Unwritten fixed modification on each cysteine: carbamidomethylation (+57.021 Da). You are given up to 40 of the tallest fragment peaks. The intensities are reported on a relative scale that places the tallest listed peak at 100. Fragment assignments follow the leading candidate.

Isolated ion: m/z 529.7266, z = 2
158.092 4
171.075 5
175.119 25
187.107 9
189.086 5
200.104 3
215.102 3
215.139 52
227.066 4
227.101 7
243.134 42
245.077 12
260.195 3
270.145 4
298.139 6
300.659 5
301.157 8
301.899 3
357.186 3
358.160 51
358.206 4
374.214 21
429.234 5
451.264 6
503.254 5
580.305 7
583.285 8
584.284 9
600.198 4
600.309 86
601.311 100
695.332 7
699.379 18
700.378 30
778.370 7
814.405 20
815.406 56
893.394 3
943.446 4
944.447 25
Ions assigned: 158.09 = y1-NH3 | 175.12 = y1 | 189.09 = a2 | 451.26 = y3 | 580.31 = y4 | 695.33 = y5 | 778.37 = y6-CH4SO | 893.39 = y7-CH4SO
Call: TDM(ox)DEYIR
Conf.: 90%
Also possible: nothing close
Elemental formula: C43H67N11O18S
Precursor mass error: +0.0 ppm
Bond coverage: 4 of 7
Neutral mass: 1057.439 Da
Order taken from the database: T1-M3, Y6-I7

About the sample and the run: Digest: trypsin. Fragment spectra were generated by HCD and measured on Q Exactive.